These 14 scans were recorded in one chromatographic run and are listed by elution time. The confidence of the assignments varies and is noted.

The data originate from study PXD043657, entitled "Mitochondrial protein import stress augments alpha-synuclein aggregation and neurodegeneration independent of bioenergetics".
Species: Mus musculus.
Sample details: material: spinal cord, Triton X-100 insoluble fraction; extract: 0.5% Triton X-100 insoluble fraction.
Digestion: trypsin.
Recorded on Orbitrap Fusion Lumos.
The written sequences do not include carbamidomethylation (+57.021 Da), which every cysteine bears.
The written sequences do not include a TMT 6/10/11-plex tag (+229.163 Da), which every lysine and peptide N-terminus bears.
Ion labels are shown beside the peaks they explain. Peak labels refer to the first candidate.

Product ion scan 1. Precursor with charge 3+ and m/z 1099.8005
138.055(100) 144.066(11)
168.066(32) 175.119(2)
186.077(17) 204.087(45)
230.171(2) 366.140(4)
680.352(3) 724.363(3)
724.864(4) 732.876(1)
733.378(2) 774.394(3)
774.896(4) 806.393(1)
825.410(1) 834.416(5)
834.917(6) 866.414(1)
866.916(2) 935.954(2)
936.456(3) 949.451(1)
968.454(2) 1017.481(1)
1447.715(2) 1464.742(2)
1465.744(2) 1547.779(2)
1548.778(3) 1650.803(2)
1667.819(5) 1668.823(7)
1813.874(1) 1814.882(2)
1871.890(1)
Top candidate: no confident match

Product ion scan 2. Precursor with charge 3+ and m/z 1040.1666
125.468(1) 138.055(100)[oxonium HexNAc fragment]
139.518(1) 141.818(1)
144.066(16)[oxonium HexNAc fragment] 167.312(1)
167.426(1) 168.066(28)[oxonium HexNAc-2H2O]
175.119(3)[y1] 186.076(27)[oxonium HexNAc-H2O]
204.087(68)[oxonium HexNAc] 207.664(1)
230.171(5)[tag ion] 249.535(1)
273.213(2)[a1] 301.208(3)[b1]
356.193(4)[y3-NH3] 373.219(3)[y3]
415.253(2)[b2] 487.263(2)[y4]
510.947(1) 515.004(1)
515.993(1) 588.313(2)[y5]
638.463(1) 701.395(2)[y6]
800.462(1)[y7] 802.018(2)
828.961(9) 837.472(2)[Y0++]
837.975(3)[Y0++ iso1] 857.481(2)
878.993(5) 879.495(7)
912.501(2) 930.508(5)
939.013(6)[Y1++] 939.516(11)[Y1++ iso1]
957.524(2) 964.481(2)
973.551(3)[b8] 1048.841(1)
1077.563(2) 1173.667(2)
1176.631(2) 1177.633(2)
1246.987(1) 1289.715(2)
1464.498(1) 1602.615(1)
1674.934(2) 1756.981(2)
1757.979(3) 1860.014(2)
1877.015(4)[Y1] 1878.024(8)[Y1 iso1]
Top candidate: ANSTGTLVITNPTR, glycosylated (about 1445 Da of glycan, composition uncertain) (prob. 90%)

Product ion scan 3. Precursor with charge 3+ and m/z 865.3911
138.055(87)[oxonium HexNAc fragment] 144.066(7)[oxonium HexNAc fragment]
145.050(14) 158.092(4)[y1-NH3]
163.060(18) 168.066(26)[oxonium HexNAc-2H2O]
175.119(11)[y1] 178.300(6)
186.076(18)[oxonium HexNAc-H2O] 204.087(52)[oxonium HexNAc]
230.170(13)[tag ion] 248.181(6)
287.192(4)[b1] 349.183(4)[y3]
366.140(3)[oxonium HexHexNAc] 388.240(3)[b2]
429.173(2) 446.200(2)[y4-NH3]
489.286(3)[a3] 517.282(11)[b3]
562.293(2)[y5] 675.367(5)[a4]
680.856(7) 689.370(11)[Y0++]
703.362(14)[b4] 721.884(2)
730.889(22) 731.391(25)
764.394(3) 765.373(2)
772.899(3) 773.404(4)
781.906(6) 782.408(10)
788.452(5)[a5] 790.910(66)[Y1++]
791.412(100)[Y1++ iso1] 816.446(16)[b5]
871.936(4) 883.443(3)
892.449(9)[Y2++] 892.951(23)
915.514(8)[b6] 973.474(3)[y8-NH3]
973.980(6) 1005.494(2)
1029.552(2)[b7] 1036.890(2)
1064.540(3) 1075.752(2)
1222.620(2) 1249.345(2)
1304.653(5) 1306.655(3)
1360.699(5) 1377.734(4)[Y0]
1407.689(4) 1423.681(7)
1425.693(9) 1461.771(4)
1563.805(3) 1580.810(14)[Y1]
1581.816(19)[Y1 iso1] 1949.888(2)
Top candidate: GTEWLVN[+1216.4229]SSR (prob. 90%)
Theoretical neutral mass: 2593.1480 Da
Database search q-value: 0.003

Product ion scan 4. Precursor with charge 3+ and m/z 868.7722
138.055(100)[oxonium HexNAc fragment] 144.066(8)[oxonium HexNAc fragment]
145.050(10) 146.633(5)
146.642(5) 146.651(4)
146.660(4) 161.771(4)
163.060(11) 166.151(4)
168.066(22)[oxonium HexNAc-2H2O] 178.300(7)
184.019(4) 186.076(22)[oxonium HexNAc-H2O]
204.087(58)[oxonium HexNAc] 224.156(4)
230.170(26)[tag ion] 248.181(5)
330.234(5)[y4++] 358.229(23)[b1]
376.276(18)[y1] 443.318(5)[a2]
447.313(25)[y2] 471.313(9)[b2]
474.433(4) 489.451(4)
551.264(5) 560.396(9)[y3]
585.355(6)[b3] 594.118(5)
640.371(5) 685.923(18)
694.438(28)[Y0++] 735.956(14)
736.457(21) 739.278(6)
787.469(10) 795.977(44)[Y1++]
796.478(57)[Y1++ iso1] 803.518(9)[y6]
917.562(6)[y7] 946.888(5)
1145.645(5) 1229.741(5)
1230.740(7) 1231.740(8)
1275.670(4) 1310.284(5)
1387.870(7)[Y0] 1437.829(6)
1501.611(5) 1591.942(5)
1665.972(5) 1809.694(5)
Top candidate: QLN[+1216.4229]GSVIAK (prob. 90%)
Theoretical neutral mass: 2603.2829 Da
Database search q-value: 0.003

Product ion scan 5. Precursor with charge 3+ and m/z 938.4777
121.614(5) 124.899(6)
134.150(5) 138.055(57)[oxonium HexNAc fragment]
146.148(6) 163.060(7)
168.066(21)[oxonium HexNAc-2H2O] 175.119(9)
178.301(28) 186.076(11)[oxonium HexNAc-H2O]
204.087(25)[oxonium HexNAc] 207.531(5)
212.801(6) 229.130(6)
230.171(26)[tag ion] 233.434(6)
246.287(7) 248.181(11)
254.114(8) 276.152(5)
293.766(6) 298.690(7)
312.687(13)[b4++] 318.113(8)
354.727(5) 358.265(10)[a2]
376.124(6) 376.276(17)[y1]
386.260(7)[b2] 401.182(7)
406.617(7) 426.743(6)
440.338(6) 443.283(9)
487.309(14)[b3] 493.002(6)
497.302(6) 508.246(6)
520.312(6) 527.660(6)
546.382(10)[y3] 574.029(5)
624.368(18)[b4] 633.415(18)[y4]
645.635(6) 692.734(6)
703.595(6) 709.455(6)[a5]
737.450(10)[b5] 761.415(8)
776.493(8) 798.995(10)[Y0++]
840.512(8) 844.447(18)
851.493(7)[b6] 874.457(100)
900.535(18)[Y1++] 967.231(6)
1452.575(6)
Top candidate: GVTHLN[+1216.4229]ISGLK (prob. 90%)
Theoretical neutral mass: 2812.3993 Da
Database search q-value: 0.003

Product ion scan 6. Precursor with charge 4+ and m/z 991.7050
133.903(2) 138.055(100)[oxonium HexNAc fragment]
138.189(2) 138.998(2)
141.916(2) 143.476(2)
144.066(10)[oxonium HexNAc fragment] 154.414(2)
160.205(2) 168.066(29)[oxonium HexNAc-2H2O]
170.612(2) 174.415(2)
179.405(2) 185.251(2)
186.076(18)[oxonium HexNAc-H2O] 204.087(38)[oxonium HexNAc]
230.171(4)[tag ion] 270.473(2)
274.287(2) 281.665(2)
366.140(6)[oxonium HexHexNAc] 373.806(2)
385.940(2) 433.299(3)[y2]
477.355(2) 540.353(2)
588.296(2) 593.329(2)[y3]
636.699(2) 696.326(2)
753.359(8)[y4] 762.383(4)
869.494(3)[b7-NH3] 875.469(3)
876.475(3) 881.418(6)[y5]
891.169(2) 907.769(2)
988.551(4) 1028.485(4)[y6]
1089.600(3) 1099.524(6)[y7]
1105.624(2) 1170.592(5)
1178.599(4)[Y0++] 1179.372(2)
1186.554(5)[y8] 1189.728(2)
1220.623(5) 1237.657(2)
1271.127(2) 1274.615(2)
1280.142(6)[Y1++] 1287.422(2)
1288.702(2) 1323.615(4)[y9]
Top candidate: GNGTLITFHSAFQCCGK plus an N-glycan near 1607 Da; its composition is open, taking the precursor as the M+1 isotope peak (prob. 90%)

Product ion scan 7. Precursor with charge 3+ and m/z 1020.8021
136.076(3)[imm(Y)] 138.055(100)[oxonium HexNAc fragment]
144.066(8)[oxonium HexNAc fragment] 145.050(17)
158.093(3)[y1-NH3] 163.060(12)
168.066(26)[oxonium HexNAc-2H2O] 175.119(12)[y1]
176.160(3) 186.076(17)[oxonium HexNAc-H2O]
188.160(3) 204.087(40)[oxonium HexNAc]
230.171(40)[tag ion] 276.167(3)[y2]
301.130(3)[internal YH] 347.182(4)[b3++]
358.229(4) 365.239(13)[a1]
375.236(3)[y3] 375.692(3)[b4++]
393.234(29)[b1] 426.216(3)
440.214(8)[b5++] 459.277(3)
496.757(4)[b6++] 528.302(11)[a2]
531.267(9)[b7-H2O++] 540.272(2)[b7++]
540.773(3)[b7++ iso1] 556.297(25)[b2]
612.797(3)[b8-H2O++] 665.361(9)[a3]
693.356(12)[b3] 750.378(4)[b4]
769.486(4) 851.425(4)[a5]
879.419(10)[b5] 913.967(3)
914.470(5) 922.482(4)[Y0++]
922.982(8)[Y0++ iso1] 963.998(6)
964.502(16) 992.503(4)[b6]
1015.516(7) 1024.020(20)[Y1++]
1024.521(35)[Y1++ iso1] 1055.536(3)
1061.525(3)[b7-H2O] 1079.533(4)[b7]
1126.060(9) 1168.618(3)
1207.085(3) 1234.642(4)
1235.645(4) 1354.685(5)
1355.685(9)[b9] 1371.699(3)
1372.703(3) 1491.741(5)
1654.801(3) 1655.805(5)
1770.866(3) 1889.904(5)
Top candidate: YYHGELSYLN[+1216.4229]VTR (prob. 90%)
Theoretical neutral mass: 3059.3696 Da
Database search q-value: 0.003

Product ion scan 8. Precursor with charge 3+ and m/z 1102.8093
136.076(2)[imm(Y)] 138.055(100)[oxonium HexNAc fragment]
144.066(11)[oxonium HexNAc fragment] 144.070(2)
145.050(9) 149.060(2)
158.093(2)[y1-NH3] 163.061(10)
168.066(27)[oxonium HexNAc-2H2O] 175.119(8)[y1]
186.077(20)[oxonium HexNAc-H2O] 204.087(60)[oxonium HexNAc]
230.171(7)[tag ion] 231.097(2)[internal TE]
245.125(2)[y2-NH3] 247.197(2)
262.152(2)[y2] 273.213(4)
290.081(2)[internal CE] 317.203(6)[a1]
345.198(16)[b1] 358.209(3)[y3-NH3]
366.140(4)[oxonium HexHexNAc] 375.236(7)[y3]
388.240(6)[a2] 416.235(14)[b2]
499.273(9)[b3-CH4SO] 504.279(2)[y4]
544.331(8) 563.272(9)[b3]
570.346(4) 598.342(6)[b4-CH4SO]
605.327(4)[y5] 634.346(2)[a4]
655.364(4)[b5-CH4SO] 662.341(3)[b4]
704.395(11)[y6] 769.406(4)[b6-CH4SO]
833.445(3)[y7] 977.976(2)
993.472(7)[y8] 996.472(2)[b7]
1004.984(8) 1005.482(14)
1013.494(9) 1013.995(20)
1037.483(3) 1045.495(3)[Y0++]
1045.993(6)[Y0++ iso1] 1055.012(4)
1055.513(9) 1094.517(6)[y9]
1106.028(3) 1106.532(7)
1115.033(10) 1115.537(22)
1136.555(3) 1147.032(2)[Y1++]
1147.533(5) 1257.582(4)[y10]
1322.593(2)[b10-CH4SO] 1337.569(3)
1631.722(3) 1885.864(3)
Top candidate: DAM[+15.9949]VGN[+1216.4229]YTCEVTELSR (prob. 90%)
Theoretical neutral mass: 3305.3888 Da
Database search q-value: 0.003

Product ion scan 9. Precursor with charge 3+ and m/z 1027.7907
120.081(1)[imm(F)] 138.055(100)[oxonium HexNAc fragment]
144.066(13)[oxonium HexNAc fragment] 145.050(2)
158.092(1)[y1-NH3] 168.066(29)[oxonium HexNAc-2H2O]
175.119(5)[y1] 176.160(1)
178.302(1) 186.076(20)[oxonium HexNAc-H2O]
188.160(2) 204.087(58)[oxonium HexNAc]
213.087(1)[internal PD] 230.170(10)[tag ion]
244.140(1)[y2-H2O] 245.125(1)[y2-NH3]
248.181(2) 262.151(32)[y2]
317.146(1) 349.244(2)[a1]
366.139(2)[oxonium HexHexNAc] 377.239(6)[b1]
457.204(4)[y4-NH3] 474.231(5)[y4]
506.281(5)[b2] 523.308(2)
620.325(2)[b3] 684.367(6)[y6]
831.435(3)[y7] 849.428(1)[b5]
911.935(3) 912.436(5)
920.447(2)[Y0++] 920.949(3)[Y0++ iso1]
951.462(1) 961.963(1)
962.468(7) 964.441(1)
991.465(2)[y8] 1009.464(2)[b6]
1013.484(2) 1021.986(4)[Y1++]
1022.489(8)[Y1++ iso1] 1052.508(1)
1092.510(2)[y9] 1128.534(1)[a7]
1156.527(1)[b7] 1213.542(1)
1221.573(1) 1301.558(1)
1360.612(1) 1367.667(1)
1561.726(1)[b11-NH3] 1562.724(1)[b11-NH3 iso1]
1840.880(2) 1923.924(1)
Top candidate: FENQTCFPLPDSR with an N-glycan of about 1241 Da, composition not settled (prob. 90%)

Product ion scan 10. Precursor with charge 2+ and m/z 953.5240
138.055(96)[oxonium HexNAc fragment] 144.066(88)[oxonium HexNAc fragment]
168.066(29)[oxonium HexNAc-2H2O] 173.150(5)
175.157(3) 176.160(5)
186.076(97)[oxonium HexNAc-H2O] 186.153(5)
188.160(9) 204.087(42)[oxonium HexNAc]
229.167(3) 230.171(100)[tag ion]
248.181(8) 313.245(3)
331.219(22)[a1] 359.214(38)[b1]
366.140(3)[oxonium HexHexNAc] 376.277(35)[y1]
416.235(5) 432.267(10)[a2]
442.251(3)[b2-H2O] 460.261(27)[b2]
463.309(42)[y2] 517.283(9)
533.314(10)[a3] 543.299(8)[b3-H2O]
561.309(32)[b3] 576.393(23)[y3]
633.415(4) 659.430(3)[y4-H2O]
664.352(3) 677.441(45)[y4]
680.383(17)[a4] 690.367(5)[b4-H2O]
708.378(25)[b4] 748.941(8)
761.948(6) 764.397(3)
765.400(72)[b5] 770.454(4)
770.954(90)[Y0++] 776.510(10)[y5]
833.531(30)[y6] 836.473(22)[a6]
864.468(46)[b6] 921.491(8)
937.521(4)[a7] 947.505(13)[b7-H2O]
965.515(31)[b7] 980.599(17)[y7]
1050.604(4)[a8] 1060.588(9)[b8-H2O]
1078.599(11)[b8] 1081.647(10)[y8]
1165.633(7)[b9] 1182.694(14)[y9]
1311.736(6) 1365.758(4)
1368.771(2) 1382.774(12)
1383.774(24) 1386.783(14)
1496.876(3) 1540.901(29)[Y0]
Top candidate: ETTFGVTLSK with O-linked sugar of composition HexNAc1Hex1 (+365.132 Da); the site is not settled (prob. 90%)

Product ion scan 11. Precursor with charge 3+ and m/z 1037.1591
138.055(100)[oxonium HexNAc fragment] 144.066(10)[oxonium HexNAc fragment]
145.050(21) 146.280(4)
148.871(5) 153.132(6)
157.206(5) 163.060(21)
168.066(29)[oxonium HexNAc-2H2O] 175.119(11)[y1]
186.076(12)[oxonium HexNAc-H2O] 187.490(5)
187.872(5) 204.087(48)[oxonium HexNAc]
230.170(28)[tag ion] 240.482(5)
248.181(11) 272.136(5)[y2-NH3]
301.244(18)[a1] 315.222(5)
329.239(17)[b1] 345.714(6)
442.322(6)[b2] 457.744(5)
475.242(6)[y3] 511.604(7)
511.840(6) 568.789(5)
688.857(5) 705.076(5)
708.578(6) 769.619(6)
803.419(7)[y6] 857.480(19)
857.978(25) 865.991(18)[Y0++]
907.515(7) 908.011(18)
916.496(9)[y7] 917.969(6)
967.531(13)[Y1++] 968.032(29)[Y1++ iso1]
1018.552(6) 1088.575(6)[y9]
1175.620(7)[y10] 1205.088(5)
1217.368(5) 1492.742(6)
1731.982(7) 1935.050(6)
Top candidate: VLN[+1378.4757]STAISLQWNR (prob. 90%)
Theoretical neutral mass: 3108.4435 Da
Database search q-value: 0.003

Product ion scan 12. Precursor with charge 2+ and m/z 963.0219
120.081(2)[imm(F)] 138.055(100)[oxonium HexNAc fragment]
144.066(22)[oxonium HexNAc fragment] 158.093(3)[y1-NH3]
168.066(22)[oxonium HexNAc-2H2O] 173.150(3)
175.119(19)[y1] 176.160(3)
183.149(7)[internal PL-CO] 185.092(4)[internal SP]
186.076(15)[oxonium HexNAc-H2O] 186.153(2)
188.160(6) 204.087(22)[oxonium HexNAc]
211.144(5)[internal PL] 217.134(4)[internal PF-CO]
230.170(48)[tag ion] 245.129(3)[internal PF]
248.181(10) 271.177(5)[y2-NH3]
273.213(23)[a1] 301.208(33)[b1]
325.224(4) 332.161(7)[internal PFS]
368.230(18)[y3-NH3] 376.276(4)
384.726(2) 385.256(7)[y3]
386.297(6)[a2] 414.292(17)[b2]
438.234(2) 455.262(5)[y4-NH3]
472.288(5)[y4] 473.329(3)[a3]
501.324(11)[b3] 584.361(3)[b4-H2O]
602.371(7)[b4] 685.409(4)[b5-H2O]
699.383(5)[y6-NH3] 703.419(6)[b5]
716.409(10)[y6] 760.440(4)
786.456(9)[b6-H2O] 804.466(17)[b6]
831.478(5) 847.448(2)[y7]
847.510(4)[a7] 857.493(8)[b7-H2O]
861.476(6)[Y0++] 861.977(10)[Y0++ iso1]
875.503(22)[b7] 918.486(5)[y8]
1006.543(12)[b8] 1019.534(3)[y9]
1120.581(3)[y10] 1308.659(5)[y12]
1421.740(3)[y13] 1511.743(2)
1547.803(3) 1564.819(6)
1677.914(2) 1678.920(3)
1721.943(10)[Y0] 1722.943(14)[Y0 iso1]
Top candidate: ALSTTTAMPFSPLR with O-linked sugar of composition HexNAc1 (+203.079 Da); the site is not settled (prob. 90%)

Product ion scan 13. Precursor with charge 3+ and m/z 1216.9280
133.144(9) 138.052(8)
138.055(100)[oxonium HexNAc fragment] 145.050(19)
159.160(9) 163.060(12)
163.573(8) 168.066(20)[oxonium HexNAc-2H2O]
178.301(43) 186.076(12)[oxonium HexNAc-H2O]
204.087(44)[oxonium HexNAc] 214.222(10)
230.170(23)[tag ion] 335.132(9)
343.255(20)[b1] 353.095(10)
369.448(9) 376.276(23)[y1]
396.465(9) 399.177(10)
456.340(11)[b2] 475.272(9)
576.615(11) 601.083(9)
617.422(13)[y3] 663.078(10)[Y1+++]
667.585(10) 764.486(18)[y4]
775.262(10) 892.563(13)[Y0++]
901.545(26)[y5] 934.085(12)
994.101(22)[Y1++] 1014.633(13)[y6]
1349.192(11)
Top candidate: LIN[+1864.6342]VTIHFQLK (prob. 90%)
Theoretical neutral mass: 3647.7467 Da
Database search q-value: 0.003

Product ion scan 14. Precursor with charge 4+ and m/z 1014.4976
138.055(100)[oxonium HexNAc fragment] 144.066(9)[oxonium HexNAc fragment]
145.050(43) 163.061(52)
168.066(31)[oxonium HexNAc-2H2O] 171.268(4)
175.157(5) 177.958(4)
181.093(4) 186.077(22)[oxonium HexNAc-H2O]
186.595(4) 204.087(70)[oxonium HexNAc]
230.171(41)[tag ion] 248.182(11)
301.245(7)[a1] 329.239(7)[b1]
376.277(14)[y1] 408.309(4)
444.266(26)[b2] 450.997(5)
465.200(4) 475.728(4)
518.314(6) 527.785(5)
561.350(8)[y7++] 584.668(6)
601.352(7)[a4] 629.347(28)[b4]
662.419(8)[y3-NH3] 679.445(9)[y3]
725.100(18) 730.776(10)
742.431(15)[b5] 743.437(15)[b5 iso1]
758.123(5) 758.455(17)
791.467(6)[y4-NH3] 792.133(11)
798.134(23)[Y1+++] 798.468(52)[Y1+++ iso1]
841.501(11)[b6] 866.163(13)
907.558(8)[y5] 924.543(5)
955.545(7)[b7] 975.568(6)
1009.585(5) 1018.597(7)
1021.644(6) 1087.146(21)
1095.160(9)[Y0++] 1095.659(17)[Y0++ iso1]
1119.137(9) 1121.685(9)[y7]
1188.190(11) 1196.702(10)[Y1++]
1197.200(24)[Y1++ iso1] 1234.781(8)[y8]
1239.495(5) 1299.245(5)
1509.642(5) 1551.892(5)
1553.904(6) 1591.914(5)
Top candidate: VDGQLVN[+1864.6342]LTLVEFRK selected as M+1 (prob. 90%)
Theoretical neutral mass: 4052.9327 Da
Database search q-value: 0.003